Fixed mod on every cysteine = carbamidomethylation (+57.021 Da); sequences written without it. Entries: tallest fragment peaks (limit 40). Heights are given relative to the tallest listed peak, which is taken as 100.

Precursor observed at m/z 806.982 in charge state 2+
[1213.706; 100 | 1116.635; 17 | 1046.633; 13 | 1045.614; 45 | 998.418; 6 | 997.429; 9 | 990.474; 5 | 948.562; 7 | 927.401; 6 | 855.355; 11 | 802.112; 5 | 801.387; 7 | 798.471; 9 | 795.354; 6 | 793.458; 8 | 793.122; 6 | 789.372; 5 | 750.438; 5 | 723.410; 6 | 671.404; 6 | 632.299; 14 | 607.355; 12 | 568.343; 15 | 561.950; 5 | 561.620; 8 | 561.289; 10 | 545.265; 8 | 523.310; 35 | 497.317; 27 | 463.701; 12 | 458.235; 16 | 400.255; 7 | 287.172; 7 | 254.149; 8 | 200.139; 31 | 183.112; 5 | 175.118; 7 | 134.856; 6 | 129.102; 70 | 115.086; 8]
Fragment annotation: y1 (175.118), y6 (723.410), y8 (948.562), y9 (1045.614), y9++ (523.310), y14++ (750.438), b4 (400.255), b5 (497.317), b6 (568.343), b11 (1116.635), b12 (1213.706), b12++ (607.355), b13++ (671.404), b2-H2O (183.112), b3-H2O (254.149), precursor-NH3++ (798.471), int. AK (200.139), int. SAK (287.172)
Top candidate: LSAKPAPPKPEPKPR
Estimated confidence: good, 90%
Not ruled out: LSAKPAPPKPEPRPK (speculative, 10%)
Modified residues: none; Elemental formula: C74H125N21O19; Monoisotopic mass: 1611.9461 Da; Intensity explained: 59%; Cleavages seen: 10 of 14

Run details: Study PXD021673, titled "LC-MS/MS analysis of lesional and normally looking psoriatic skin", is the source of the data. The sample is from Homo sapiens. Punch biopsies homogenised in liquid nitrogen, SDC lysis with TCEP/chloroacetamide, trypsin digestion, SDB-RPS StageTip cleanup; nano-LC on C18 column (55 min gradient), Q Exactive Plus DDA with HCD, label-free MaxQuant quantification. Experimental condition: material: healthy skin; clinical group: healthy volunteer. Enzyme: trypsin. Fragmentation method: HCD.